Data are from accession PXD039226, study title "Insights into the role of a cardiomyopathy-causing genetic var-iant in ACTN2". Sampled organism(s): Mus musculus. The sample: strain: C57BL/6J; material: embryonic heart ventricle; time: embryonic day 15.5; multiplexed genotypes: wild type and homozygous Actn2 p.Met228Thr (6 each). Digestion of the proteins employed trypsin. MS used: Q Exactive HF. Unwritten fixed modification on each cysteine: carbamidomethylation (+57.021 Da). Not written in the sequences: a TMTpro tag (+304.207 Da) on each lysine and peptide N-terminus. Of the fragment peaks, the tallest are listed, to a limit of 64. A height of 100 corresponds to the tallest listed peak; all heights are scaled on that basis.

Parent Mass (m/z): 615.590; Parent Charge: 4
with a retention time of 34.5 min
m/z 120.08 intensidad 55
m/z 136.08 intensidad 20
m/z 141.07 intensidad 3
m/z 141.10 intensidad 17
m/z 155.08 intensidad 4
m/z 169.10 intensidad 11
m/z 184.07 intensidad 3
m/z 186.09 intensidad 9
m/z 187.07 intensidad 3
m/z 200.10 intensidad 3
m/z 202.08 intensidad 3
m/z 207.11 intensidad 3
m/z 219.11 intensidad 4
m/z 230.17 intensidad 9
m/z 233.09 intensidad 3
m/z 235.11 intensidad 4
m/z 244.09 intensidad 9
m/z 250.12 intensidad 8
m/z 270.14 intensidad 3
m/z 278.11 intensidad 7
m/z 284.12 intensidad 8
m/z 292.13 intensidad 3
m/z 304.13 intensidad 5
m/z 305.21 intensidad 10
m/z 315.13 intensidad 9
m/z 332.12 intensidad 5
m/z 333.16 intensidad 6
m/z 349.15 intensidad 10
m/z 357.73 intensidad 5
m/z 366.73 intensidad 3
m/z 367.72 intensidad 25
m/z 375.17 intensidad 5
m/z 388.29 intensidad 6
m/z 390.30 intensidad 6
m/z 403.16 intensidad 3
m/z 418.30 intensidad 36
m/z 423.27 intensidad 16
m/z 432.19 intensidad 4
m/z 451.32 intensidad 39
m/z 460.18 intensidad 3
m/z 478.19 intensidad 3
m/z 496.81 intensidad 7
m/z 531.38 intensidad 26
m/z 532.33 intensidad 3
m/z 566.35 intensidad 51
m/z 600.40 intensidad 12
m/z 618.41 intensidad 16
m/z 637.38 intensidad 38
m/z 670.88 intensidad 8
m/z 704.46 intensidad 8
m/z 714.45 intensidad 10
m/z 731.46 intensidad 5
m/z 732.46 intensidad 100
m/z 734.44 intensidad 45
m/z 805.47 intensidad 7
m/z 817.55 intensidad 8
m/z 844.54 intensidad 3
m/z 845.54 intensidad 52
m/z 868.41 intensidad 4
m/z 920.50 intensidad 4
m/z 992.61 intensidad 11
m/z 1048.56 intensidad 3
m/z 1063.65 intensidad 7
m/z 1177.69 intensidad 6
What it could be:
#1 LLSNLFANYAGADAPADK, firm
Modifications: only the fixed ones
Formula: C99[13C]14H177N23[15N]4O33
Theoretical neutral mass: 2458.3353 Da
Explained intensity: 87%
Bonds covered: 15 of 17
Source protein: Myosin-7 (Myh7, Q91Z83)
Taxon: Mus musculus
Labelled peaks:
120.08 Imm-F
136.08 Imm-Y
141.10 AP-CO internal
169.10 AP internal
184.07 SN-H2O internal
186.09 AN internal
187.07 AD internal
200.10 AGA internal
202.08 SN internal
207.11 YA-CO internal
219.11 FA internal
235.11 YA internal
244.09 GAD internal
250.12 NY-CO internal
278.11 NY internal
284.12 DAP internal
292.13 YAG internal
305.21 whole tag
315.13 AGAD internal
333.16 FAN internal
349.15 ANY internal
367.72 y4++
390.30 a1+
418.30 b1+
451.32 y1+
531.38 b2+
566.35 y2+
600.40 b3-H2O+
618.41 b3+
637.38 y3+
704.46 a4+
714.45 b4-H2O+
732.46 b4+
734.44 y4+
805.47 y5+
817.55 a5+
845.54 b5+
920.50 y6+
992.61 b6+
1048.56 y8+
1063.65 b7+
1177.69 b8+